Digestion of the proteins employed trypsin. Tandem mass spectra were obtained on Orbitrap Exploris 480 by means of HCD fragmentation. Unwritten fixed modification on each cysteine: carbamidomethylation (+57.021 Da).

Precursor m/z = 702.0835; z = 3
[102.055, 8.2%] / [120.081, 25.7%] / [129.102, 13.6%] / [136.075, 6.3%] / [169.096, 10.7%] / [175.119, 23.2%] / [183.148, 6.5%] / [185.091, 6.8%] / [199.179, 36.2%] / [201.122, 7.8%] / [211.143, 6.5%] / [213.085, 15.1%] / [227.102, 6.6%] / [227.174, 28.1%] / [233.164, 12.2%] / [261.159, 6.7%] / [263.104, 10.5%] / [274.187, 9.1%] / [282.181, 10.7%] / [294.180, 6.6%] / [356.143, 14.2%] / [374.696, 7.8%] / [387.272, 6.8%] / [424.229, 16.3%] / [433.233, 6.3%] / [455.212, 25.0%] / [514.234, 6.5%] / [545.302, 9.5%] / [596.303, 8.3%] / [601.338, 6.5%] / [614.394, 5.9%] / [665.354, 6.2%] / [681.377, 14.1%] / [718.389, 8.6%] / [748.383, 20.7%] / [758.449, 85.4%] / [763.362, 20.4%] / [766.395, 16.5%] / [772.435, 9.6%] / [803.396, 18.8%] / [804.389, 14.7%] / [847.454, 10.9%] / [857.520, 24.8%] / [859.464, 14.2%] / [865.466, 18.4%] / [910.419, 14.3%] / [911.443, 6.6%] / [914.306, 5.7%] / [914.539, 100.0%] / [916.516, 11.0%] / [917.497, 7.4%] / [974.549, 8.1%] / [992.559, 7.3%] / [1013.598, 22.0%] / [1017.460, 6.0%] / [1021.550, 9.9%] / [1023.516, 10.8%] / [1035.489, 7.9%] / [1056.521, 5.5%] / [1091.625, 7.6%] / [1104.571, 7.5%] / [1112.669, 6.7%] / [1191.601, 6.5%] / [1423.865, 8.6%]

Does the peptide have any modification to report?
Modifications to report: none.

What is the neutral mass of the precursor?
From (m/z − 1.00728) × 3 we get 2103.229 Da.

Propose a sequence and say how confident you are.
{"ILPEEVPLTVVGVGSNILVR": 0.99}

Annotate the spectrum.
immonium E at 102.06, y1 at 175.12, LP-CO internal at 183.15, a2 at 199.18, TV internal at 201.12, LP internal at 211.14, PE internal at 227.10, b2 at 227.17, y2 at 274.19, PEE internal at 356.14, y3 at 387.27, PEEV internal at 455.21, y5 at 614.39, b6 at 681.38, y7 at 758.45, y8 at 857.52, y9 at 914.54, b9-H2O at 974.55, b9 at 992.56, y10 at 1013.60, b10 at 1091.63, y11 at 1112.67, y14 at 1423.87

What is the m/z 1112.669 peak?
m/z 1112.669, ion y11, the last 11 residues (VVGVGSNILVR), charge 1+.

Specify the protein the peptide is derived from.
UDP-N-acetylenolpyruvoylglucosamine reductase (murB, Q1ME35, Rhizobium johnstonii), residues 60 to 79 (other genes whose proteins hold it: 1).

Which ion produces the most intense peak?
The identity of the m/z 914.539 peak is y9: the last 9 residues (GVGSNILVR), charge 1+.

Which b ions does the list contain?
b2, b6, b9 and b10.